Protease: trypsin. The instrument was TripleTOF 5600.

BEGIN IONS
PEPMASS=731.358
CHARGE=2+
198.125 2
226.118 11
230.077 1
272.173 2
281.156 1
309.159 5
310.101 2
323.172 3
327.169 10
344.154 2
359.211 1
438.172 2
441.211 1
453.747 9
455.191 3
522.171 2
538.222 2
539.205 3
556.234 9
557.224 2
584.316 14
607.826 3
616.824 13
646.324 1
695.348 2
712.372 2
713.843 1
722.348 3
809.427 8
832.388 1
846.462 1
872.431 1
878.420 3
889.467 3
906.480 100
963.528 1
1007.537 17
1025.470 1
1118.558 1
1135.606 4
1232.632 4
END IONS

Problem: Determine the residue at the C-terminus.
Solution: Arginine, R.

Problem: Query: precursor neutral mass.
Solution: Neutral mass = 2 × (m/z − 1.00728) = 1460.701 Da.

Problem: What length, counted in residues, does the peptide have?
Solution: A total of 13 residues.

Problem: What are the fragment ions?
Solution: y2+ (272.173); y5+ (584.316); y6+ (712.372); y7+ (809.427); y8+ (906.480); y8++ (453.747); y9+ (1007.537); y10+ (1135.606); y11+ (1232.632); y11++ (616.824); b2+ (230.077); b4+ (455.191); b5+ (556.234); y6-NH3+ (695.348); y8-NH3+ (889.467); y10-NH3+ (1118.558); y11-H2O++ (607.826); b3-NH3+ (310.101); b5-H2O+ (538.222); b5-NH3+ (539.205); parent-H2O++ (722.348); int. PQ-CO (198.125); int. PQ (226.118); int. PQT-H2O (309.159); int. PPQ (323.172); int. PQT (327.169); int. NPQT (441.211)

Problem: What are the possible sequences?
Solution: {"DNPQTPPQPQSPR": 0.99}

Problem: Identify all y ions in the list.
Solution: y2, y5, y6, y7, y8, y9, y10 and y11.

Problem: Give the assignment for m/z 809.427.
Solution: The signal at m/z 809.427 corresponds to y7+, namely the last 7 residues (PQPQSPR), charge 1+.

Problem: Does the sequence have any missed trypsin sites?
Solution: None were missed.